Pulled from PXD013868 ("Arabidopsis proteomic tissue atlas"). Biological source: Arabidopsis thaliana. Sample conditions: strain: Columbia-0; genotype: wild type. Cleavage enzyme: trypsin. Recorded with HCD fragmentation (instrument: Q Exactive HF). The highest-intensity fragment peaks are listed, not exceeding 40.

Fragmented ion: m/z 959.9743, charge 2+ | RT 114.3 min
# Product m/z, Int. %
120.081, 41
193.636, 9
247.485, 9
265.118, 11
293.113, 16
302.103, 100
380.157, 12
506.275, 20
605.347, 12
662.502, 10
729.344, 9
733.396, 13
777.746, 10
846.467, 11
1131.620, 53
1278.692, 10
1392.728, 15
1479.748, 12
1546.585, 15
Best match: EYFSNFGEVLQVTVMR
ID confidence: 0.99
Molecular formula: C87H131N21O26S | Monoisotopic mass: 1917.9295 Da | Error: +2.4 ppm | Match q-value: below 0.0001
Ions assigned:
mz,ion
506.275,y4
605.347,y5
733.396,y6
1131.620,y10
1278.692,y11
1392.728,y12
1479.748,y13
293.113,b2
265.118,a2
120.081,imm(F)